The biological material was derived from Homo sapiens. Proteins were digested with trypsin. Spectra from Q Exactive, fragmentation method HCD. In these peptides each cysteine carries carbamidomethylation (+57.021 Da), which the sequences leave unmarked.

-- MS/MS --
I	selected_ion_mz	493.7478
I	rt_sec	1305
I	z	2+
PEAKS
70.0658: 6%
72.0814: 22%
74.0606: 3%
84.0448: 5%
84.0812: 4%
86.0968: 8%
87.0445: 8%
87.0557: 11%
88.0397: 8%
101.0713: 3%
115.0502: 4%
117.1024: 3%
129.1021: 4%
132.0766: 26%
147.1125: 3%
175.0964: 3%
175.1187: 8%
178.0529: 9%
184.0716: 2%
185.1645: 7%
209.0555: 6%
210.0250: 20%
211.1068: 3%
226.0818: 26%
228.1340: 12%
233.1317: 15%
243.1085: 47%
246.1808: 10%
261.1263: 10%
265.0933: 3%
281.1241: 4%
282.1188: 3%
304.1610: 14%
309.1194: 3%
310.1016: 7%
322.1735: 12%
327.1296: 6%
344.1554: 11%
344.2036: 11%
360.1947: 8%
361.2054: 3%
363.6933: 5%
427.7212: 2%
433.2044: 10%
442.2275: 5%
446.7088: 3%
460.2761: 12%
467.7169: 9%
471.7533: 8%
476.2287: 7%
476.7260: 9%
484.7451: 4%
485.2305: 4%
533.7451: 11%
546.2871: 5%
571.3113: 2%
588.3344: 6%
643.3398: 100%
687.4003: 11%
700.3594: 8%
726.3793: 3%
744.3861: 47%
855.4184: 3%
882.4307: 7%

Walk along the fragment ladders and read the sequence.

At charge 2+, a precursor m/z of 493.7478 gives a neutral mass of 985.481 Da.

Series: y; read from: C-terminus; start: water plus a proton (19.018):
y1 175.1187: +156.1009 = R
y2 304.1610: +129.0423 = E
y3 433.2044: +129.0434 = E
y4 546.2871: +113.0827 = L/I
y5 643.3398: +97.0527 = P
y6 744.3861: +101.0463 = T
Remainder from the last y ion to MH+: 242.10 = a gap (could be N + Q, in either order)

The b ions, taken from the N-terminus, build up from a proton (1.007):
b2 243.1085: +242.1012 = a gap (could be N + Q, in either order)
b3 344.1554: +101.0469 = T

These singly charged ions give only part of the sequence: {242.1012}TPLEER. Mass does not tell L from I, so L stands for either.

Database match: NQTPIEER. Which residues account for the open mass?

- NQ: calculated 242.102, observed 242.1012
Whole peptide: calculated 985.483 Da, measured 985.481.

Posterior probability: 99%
Identified fragments: y5 (643.34), b2 (243.11), y6 (744.39), b2-17 (226.08), y2 (304.16), y5^2+ (322.17), b3 (344.16), a1 (87.06), y3 (433.20), immonium L/I (86.10), y1 (175.12), immonium P (70.07), b3-17 (327.13), y4 (546.29), immonium E-18 (84.04), y6-18^2+ (363.69), parent-18^2+ (484.75), parent-17^2+ (485.23), y6-18 (726.38), immonium T (74.06), immonium Q (101.07), y7-17 (855.42), y7-18^2+ (427.72)